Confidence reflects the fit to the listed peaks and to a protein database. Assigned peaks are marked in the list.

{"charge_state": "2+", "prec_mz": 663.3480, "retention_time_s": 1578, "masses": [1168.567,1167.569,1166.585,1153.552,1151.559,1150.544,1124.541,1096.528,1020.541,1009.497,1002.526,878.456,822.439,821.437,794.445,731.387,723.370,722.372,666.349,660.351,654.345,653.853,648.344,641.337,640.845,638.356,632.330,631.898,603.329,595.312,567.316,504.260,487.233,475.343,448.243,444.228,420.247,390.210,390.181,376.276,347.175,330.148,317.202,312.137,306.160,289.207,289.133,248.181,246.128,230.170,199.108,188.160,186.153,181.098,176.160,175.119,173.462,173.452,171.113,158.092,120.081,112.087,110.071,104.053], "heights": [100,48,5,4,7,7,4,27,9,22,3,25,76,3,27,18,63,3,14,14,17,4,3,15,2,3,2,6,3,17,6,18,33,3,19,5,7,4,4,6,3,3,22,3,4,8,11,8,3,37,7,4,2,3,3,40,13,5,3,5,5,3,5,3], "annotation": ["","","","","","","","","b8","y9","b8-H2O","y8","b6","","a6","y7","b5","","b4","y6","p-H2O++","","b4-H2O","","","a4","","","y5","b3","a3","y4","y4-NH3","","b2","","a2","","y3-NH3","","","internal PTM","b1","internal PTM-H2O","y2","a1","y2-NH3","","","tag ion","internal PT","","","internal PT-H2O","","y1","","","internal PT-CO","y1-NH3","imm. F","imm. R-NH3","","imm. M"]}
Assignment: [TMT6plex]-SMFAGVPTMR
Estimated confidence: 0.99
Monoisotopic mass: 1324.6835 Da
Cleavages seen: 8 of 9
Source protein: Surfeit locus protein 4 (SURF4, O15260)

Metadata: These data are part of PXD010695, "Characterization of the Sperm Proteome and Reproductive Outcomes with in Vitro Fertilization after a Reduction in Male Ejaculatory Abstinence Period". Species sampled: Homo sapiens. Experimental condition: material: sperm from semen; clinical group: normal. Digestion enzyme: trypsin. Spectra from Orbitrap Fusion, fragmentation method HCD.